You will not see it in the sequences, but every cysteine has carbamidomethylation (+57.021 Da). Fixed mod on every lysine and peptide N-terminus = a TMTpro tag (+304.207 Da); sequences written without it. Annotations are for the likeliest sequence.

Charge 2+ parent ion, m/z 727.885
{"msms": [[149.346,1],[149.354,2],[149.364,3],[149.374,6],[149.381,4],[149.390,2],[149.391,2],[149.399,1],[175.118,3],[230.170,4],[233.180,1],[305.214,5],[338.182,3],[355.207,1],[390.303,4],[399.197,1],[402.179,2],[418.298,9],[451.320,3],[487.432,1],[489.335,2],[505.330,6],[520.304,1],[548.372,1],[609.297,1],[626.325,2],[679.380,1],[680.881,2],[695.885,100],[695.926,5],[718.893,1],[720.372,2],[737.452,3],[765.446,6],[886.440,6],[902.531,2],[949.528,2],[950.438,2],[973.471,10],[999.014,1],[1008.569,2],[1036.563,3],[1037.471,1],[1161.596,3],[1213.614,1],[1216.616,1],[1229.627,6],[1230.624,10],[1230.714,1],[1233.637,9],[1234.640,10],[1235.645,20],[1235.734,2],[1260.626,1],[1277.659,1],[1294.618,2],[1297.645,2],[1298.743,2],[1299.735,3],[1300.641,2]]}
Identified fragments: y(1) +R at 175.118 | y(8) at 950.438 | y(9) +S at 1037.471 | b(1) +L at 418.298 | b(2) +S at 505.330 | b(4) +PY at 765.446 | b(6) +PS at 949.528 | b(7) +S at 1036.563 | y(3)-CH4SO at 355.207 | y(3)-NH3 at 402.179 | y(6)-CH4SO at 626.325 | y(8)-CH4SO at 886.440 | y(9)-CH4SO at 973.471 | a(1) at 390.303 | a(4) at 737.452 | a(7) at 1008.569 | parent-CH4SO++ at 695.885 | intact tag at 305.214
Possible sequences:
#1 LSPYPSSPM[Oxidation]R: probable
Modified residues: oxidation on M9; Elemental formula: C58[13C]7H104N14[15N]2O19S; Source protein: WD repeat-containing protein 47 (WDR47, O94967); Residues: 291-300; Species: Homo sapiens

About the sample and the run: The sample derives from Homo sapiens. Experimental condition: strain: GSC456; material: glioblastoma stem cells; health: glioblastoma; fraction: 04. Proteolysis was carried out with trypsin. Fragmentation was carried out by HCD, with Orbitrap Fusion Lumos as the instrument.